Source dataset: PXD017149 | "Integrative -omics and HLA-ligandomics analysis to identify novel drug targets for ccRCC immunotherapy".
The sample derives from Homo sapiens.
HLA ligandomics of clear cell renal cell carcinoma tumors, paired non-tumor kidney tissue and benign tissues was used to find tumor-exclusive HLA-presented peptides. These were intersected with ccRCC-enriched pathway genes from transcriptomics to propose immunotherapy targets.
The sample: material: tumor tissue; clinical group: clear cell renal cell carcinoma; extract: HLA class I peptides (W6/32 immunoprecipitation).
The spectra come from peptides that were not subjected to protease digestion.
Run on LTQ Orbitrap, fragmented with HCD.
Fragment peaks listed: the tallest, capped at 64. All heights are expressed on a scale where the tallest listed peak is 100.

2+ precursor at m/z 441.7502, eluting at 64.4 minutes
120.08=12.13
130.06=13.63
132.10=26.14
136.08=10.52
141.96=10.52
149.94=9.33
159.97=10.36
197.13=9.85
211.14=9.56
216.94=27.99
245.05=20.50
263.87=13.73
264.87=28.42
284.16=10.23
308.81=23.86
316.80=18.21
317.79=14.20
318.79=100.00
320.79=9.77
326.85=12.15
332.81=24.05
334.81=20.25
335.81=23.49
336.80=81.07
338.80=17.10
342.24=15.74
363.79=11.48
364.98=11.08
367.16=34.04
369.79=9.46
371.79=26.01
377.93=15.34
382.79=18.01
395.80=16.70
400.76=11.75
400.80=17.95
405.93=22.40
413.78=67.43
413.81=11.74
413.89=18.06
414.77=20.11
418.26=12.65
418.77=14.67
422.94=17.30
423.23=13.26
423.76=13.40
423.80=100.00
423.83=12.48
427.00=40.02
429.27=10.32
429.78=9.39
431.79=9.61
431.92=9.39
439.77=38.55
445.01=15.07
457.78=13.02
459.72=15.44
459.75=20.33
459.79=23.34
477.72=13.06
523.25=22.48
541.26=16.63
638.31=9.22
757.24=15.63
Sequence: AADPVSPLL
Probability correct: 60%
Alternative assignments: PLQDSPLL, probability 25%
More than one sequence is compatible with the scan.
Fragment matches for the leading candidate:
132.10,y1
342.24,y3
429.27,y4
523.25,b6-H2O
541.26,b6
638.31,b7